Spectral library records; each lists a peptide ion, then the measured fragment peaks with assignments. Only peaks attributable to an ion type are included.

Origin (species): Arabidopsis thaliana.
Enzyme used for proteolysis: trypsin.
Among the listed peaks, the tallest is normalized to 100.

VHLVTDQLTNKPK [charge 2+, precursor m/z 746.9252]
147.112[1] = y1
185.165[4] = internal LV-CO
209.139[14] = a2
213.159[2] = internal LV
223.155[7] = internal HL-CO
226.155[2] = y2-H2O
237.132[100] = b2
244.165[22] = y2
251.149[10] = internal HL
332.206[7] = b3-H2O
344.193[5] = internal TNK
350.217[79] = b3
372.258[9] = y3
421.290[5] = a4
449.288[13] = b4
458.224[2] = internal TDQL
486.305[1] = y4
532.321[2] = b5-H2O
550.331[1] = b5
587.349[10] = y5
628.863[2] = y11^2+
665.360[9] = b6
697.391[26] = y12^2+
700.439[3] = y6
738.417[3] = precursor-NH3^2+
793.423[5] = b7
811.472[6] = y7-NH3
828.489[11] = y7
906.495[12] = b8
943.515[12] = y8
1044.566[54] = y9
1143.632[73] = y10
1239.698[8] = y11-NH3
1249.690[5] = b11
1256.715[94] = y11
Conf.: very high

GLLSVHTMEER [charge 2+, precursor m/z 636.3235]
143.117[18] = a2
171.112[20] = b2
175.118[27] = y1
284.196[6] = b3
304.160[25] = y2
324.165[6] = internal SVH
353.216[9] = b4-H2O
371.226[9] = b4
392.673[6] = y6-H2O^2+
401.678[15] = y6^2+
551.265[7] = y9^2+
564.236[8] = y4
665.289[49] = y5
784.337[5] = y6-H2O
802.348[100] = y6
901.409[22] = y7
988.445[69] = y8
Conf.: very high

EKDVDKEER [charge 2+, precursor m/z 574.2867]
240.136[20] = b2-H2O
258.147[7] = b2
304.162[12] = y2
561.302[21] = y4
565.284[83] = precursor-H2O^2+
676.325[24] = y5
775.389[17] = y6
890.431[100] = y7
Conf.: high